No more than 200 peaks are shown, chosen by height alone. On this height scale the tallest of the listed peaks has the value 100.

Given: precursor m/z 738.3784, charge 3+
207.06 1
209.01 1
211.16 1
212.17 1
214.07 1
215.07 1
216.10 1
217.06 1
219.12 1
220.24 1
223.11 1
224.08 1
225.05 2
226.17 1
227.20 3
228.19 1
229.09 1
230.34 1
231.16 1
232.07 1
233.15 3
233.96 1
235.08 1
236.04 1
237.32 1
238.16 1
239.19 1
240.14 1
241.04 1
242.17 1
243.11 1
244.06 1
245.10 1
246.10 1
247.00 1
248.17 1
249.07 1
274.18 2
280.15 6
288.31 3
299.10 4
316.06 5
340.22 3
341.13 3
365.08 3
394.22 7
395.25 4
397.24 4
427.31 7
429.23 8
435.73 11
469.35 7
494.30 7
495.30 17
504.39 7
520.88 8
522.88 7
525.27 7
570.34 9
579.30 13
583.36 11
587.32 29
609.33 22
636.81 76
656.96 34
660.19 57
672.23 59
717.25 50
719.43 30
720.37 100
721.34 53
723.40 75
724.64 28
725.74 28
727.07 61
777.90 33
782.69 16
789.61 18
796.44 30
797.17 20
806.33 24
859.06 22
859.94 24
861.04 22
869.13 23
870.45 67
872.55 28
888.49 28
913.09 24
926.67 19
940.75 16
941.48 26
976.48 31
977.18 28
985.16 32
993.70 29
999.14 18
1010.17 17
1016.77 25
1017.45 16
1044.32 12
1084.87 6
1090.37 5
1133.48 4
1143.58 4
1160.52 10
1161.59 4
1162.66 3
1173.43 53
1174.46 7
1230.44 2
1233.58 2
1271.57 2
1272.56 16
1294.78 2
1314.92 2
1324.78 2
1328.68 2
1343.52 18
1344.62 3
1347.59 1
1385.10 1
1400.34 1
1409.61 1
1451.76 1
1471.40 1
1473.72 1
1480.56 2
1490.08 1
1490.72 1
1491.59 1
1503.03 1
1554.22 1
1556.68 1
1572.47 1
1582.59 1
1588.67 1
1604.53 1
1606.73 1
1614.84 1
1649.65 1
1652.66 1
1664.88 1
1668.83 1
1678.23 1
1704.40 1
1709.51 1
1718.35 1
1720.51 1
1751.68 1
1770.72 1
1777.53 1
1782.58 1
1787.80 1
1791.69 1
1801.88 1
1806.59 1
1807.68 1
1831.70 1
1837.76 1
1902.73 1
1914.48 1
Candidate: LLLEAM[Oxidation]DELEVAFNNTNVR[Label:13C(6)] - 99%
Elemental formula: C89[13C]6H155N25O33S
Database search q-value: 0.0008
Order taken from the database: A5-L9
Fragment annotation: 280.15 y2+ +VR[Label:13C(6)], 394.22 y3+ +N, 495.30 y4+ +T, 609.33 y5+ +N, 723.40 y6+ +N, 870.45 y7+ +F, 435.73 y7++, 941.48 y8+ +A, 520.88 y9++ +V, 227.20 b2+ +LL, 340.22 b3+ +L, 469.35 b4+ +E, 1044.32 b9+, 522.88 b9++, 1173.43 b10+ +E, 587.32 b10++, 1272.56 b11+ +V, 636.81 b11++, 1343.52 b12+ +A, 672.23 b12++, 859.94 b15++ +FNN, 1017.45 b18++ +TNV, 985.16 y17-H2O++, 1174.46 b10+ iso1, 1344.62 b12+ iso1

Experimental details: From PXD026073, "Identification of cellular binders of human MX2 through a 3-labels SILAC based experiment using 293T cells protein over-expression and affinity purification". The sample originates from Homo sapiens. Conditions of this sample: strain: 293T; material: cell lysate; extract: streptavidin affinity purification. The protease here was trypsin. The mass spectrometer used for acquisition was LTQ Orbitrap Velos. Low-resolution MS/MS; allow 0.5 m/z on fragment masses.